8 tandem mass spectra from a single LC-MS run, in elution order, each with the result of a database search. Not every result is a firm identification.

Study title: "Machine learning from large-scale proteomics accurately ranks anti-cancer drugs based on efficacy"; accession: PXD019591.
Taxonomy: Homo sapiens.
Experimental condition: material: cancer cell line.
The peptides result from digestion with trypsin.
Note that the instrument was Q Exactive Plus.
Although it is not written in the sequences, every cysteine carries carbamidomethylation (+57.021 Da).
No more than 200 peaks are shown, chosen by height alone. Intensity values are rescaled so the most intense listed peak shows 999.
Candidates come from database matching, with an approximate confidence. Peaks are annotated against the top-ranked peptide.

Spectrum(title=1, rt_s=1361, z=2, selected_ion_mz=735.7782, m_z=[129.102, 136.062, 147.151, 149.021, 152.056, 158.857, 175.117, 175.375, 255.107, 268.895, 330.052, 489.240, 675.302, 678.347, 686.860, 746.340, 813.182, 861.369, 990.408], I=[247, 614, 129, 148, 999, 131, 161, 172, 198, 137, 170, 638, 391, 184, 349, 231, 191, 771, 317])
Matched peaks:
175.117	y1
489.240	y4
675.302	y6
746.340	y7
861.369	y8
990.408	y9
255.107	b3-H3PO4
Best match: GNT(+79.97)QEDAADGEQR [high, 99%]
Theoretical neutral mass: 1469.5420 Da; Precursor mass error: -0.1 ppm; Matched intensity: 44%; Protein: Apolipoprotein B receptor (APOBR, Q0VD83); Location: 635-647

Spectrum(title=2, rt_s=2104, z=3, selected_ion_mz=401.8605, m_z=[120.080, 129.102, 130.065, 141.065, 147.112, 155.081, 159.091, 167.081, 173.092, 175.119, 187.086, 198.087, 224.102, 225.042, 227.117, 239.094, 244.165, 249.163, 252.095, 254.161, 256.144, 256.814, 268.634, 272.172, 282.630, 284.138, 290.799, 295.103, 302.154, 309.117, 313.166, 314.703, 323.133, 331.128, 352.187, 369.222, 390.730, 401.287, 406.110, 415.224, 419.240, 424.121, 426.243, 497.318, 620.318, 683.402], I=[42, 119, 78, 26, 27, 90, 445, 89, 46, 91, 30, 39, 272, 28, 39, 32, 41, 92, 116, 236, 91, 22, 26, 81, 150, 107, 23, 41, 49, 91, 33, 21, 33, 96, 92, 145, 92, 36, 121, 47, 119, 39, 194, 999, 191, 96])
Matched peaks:
147.112	y1
244.165	y2
497.318	y4
249.163	y4++
683.402	y5
390.730	y6++
419.240	y7++
424.121	b4
129.102	y1-H2O
198.087	b2-H3PO4
406.110	b4-H2O
155.081	internal GP
254.161	internal PR
256.144	internal PW-CO
284.138	internal PW
159.091	imm W
Best match: QS(+79.97)AGPWPRPK [high, 99%]
Theoretical neutral mass: 1202.5598 Da; Precursor mass error: -0.1 ppm; Matched intensity: 55%; Protein: RAS protein activator like-3 (RASAL3, Q86YV0); Location: 830-839

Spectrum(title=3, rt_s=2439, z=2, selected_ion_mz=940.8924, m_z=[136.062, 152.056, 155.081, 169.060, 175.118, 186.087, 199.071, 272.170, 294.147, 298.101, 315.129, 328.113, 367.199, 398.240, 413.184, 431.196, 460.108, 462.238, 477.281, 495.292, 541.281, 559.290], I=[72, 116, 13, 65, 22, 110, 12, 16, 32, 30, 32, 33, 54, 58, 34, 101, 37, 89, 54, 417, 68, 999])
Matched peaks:
294.147	y2
462.238	y4
559.290	y5
186.087	b2
315.129	b3
398.240	y4-CH4SO
495.292	y5-CH4SO
169.060	b2-NH3
298.101	b3-NH3
413.184	internal PPAM(+15.99)
Best match: GQESEYGNIT(+79.97)YPPAM(+15.99)K [very low, 35%] or GQES(+79.97)EYGNITYPPAM(+15.99)K [very low, 25%] or GQESEY(+79.97)GNITYPPAM(+15.99)K [very low, 20%] or GQESEYGNITY(+79.97)PPAM(+15.99)K [very low, 5%]
Protein: Tyrosine-protein phosphatase non-receptor type 6 (PTPN6, P29350); Location: 531-546

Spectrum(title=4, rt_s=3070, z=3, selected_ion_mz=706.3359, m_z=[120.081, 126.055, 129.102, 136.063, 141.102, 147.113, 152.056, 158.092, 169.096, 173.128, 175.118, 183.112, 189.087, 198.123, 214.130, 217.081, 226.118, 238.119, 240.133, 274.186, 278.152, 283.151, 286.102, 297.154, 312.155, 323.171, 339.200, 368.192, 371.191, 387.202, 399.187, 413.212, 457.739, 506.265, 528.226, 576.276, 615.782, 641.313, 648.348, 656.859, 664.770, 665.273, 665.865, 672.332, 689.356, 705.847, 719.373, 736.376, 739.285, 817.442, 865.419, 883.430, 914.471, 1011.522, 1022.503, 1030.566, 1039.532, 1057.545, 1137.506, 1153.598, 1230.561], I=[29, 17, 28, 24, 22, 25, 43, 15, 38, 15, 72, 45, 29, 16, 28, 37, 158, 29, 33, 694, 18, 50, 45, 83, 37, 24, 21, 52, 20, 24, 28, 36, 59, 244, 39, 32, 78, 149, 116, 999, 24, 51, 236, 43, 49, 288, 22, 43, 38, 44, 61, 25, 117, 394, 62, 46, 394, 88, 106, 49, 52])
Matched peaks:
147.113	y1
413.212	y3
576.276	y4
689.356	y5
914.471	y7
457.739	y7++
1011.522	y8
506.265	y8++
1153.598	y10
217.081	b2
739.285	b6
129.102	y1-H2O
672.332	y5-NH3
286.102	b3-H3PO4
399.187	b4-H3PO4
528.226	b5-H3PO4
641.313	b6-H3PO4
189.087	a2
240.133	internal AAP
297.154	internal PQA
323.171	internal PPQ
339.200	internal LPQ
368.192	internal PQAA
736.376	internal PPQIYH
Best match: SES(+79.97)LELPQAAPPQIYHEK [fairly high, 85%] or S(+79.97)ESLELPQAAPPQIYHEK [very low, 15%]
Theoretical neutral mass: 2115.9878 Da; Precursor mass error: -0.9 ppm; Matched intensity: 29%; Protein: Josephin-1 (JOSD1, Q15040); Location: 13-30

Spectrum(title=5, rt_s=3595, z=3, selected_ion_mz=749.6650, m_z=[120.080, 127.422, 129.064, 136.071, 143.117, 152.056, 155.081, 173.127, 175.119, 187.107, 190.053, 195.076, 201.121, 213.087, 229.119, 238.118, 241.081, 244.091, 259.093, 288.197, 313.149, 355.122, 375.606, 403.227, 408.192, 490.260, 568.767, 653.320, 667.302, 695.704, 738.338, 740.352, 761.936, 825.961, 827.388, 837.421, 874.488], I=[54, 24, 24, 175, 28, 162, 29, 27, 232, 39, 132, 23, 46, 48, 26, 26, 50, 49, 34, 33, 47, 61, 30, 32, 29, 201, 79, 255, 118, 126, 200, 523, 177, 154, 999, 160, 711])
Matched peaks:
175.119	y1
403.227	y3
490.260	y4
653.320	y5
740.352	y6
827.388	y7
187.107	b2
313.149	b4-H3PO4
667.302	b7-H3PO4
738.338	b8-H3PO4
173.127	internal LS-CO
201.121	internal LS
229.119	internal VE
241.081	internal EE-H2O
244.091	internal EN
259.093	internal EE
Best match: VSGS(+79.97)PEQAVEENLSSYSLDR [fairly high, 95%]
Theoretical neutral mass: 2245.9740 Da; Precursor mass error: -0.4 ppm; Matched intensity: 56%; Protein: Transforming acidic coiled-coil-containing protein 3 (TACC3, Q9Y6A5); Location: 174-193

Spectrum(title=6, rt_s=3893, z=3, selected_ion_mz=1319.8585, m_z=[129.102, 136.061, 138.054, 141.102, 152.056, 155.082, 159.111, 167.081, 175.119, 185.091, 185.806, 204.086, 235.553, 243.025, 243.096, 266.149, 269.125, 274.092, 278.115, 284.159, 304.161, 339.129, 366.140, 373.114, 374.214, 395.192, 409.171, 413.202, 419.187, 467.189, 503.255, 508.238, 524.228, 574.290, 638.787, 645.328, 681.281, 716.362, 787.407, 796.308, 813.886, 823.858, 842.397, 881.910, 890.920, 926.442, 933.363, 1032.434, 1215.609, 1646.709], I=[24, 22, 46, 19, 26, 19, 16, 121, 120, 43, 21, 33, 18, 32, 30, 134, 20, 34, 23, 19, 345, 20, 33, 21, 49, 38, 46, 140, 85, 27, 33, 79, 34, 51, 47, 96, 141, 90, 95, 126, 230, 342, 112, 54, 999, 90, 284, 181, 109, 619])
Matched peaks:
175.119	y1
304.161	y2
419.187	y3
681.281	y5
796.308	y6
933.363	y7
467.189	y7++
1032.434	y8
638.787	y10++
1646.709	y14
823.858	y14++
243.096	b2
409.171	b4-H2O
508.238	b5-H2O
155.082	internal PG
167.081	internal PS-H2O
185.091	internal PS
266.149	internal PSV-H2O
284.159	internal PSV
413.202	internal EPSV
Best match: (+42.01)-AEPSVESSS(+79.97)PGGSATSDDHEFDPSADMLVHDFDDER [very low, 25%] or (+42.01)-AEPS(+79.97)VESSSPGGSATSDDHEFDPSADMLVHDFDDER [very low, 20%] or (+42.01)-AEPSVESSSPGGSATS(+79.97)DDHEFDPSADMLVHDFDDER [very low, 10%] or (+42.01)-AEPSVESSSPGGS(+79.97)ATSDDHEFDPSADMLVHDFDDER [very low, 10%]

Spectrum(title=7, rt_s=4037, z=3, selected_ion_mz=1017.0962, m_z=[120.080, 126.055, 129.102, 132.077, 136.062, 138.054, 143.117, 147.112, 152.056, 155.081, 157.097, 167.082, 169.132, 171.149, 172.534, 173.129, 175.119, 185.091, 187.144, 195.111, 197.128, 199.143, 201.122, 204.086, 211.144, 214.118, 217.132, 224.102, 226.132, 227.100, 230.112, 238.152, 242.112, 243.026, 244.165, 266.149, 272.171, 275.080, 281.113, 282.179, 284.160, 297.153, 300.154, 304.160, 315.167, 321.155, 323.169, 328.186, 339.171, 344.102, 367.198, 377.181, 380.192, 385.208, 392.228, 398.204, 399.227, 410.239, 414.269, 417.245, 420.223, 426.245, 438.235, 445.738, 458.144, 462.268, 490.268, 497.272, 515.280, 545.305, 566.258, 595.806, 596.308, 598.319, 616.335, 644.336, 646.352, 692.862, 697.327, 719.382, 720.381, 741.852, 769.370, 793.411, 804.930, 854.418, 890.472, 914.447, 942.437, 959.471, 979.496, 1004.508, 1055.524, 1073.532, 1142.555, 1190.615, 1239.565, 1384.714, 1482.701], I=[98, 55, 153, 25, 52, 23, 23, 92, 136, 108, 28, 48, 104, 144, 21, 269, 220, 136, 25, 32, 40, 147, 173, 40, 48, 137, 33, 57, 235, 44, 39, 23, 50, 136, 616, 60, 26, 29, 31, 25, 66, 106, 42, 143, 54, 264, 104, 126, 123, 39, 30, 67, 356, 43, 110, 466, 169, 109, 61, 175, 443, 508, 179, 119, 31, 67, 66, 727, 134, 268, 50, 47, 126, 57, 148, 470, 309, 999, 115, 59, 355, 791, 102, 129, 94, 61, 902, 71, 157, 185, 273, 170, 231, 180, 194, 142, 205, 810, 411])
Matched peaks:
175.119	y1
304.160	y2
417.245	y3
545.305	y4
646.352	y5
793.411	y6
890.472	y7
445.738	y7++
1004.508	y8
201.122	b2
942.437	b8
1055.524	b9
399.227	y3-H2O
315.167	y5-NH3++
1073.532	y9-H3PO4
284.160	b3-H2O
385.208	b4-H2O
1239.565	b11-H3PO4
697.327	b13-H3PO4++
173.129	a2
377.181	internal FTQ
490.268	internal FTQL
120.080	imm F
Best match: SLTTECHLLDS(+79.97)PGLNCS(+79.97)NPFTQLER [high, 99%]
Theoretical neutral mass: 3048.2760 Da; Precursor mass error: -3.0 ppm; Matched intensity: 26%; Protein: Disks large-associated protein 5 (DLGAP5, Q15398); Location: 796-820

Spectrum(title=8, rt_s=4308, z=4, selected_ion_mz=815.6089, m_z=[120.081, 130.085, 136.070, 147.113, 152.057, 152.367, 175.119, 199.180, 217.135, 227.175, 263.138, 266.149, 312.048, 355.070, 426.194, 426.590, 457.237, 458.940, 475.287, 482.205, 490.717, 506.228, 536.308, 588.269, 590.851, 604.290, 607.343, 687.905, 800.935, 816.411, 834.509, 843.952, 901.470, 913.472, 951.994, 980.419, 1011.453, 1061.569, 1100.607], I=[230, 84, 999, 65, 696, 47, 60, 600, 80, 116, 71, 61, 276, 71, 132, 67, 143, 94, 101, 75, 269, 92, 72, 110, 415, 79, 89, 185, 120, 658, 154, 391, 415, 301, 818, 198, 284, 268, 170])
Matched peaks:
147.113	y1
475.287	y4
834.509	y7
1100.607	y9
843.952	y15++
901.470	y16++
951.994	y17++
130.085	y1-NH3
217.135	a2
120.081	imm F
Best match: MLS(+79.97)RDSS(+79.97)QEYTDSTGIDLHEFLVNTLK [very low, 25%] or MLS(+79.97)RDS(+79.97)SQEYTDSTGIDLHEFLVNTLK [very low, 25%] or MLSRDS(+79.97)S(+79.97)QEYTDSTGIDLHEFLVNTLK [very low, 25%]